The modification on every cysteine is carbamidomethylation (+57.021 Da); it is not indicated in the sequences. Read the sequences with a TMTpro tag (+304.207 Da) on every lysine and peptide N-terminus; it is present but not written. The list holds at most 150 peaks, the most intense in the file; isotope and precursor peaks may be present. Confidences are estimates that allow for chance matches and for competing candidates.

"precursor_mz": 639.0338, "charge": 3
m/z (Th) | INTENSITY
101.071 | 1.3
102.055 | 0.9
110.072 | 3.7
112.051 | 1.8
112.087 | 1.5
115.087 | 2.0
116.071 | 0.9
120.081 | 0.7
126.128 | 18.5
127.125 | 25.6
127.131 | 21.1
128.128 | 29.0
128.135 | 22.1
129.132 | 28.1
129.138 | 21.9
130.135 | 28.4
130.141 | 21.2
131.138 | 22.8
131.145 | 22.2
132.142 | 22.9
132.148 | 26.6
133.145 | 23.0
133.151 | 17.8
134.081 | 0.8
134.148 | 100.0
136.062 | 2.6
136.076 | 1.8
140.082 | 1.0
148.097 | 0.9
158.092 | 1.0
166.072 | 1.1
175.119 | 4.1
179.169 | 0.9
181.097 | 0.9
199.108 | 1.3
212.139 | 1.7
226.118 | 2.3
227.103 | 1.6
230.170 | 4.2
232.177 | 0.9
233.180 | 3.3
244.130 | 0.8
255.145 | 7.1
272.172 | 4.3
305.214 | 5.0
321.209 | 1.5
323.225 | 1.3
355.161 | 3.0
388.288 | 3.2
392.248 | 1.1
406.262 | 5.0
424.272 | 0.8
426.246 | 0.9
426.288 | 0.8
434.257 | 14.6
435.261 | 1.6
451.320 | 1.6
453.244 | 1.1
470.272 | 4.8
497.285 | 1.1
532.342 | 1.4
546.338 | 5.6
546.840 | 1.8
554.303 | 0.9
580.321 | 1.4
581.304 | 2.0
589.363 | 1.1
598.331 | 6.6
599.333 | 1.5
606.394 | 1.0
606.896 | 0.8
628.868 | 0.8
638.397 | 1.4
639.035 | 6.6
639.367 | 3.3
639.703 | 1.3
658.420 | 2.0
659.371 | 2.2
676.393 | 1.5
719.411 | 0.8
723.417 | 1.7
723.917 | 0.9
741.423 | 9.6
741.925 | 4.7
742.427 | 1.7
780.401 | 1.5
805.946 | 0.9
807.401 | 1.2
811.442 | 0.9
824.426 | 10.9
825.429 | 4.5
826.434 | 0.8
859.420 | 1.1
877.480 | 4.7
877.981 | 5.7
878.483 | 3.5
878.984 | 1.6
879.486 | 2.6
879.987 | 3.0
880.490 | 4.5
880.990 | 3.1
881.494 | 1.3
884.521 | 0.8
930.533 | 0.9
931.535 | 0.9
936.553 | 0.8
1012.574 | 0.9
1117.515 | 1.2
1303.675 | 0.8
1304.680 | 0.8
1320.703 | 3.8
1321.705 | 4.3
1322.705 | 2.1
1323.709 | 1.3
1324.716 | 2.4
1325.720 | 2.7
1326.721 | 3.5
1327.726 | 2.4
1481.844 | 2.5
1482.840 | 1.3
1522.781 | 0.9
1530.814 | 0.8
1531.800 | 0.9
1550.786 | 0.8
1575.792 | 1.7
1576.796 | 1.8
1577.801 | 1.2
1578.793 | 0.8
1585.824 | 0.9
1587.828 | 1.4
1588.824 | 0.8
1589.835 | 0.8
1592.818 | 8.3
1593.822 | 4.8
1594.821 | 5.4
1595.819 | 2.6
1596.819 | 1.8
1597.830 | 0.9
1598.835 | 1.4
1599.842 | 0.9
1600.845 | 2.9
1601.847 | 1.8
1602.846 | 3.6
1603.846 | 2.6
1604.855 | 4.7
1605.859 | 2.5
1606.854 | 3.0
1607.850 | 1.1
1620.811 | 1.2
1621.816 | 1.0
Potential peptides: {"EPQKPEQPTPR": "99%"}
Mods: only the fixed ones | Monoisotopic mass: 1914.0820 Da | Error: -1.3 ppm | Matched intensity: 76% | Cleavages seen: 7 of 10 | Observed mass: 1914.080 Da | Order not shown by the fragments: P2-Q3, P5-E6, P8-T9
Assigned peaks: 101.071 [imm. Q] | 102.055 [imm. E] | 112.087 [imm. R-NH3] | 126.128 [reporter ion] | 127.125 [reporter ion] | 127.131 [reporter ion] | 128.128 [reporter ion] | 128.135 [reporter ion] | 129.132 [reporter ion] | 129.138 [reporter ion] | 130.135 [reporter ion] | 130.141 [reporter ion] | 131.138 [reporter ion] | 131.145 [reporter ion] | 132.142 [reporter ion] | 132.148 [reporter ion] | 133.145 [reporter ion] | 133.151 [reporter ion] | 134.148 [reporter ion] | 158.092 [y1-NH3] | 175.119 [y1] | 255.145 [y2-NH3] | 272.172 [y2] | 305.214 [cleaved tag] | 355.161 [internal PEQ] | 406.262 [a1] | 434.257 [b1] | 435.261 [b1 isotope] | 453.244 [y4-NH3] | 470.272 [y4] | 546.338 [b4++] | 546.840 [b4++ isotope] | 580.321 [y5-H2O] | 581.304 [y5-NH3] | 598.331 [y5] | 599.333 [y5 isotope] | 628.868 [y8++] | 639.035 [parent+++] | 639.367 [parent+++ isotope] | 639.703 [parent+++ 2nd isotope] | 658.420 [internal PQK] | 659.371 [b3] | 723.417 [b7++] | 723.917 [b7++ isotope] | 741.423 [y10++] | 741.925 [y10++ isotope] | 742.427 [y10++ 2nd isotope] | 807.401 [y7-NH3] | 824.426 [y7] | 825.429 [y7 isotope] | 826.434 [y7 2nd isotope] | 884.521 [internal PQKPE] | 1012.574 [internal PQKPEQ] | 1481.844 [y10] | 1482.840 [y10 isotope]

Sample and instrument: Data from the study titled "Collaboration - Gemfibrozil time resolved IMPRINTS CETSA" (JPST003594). Organism of origin: Homo sapiens. Conditions of this sample: strain: PC3; fraction: 7. The protein sample was treated with trypsin for digestion. Instrument: Q Exactive; fragmentation: HCD.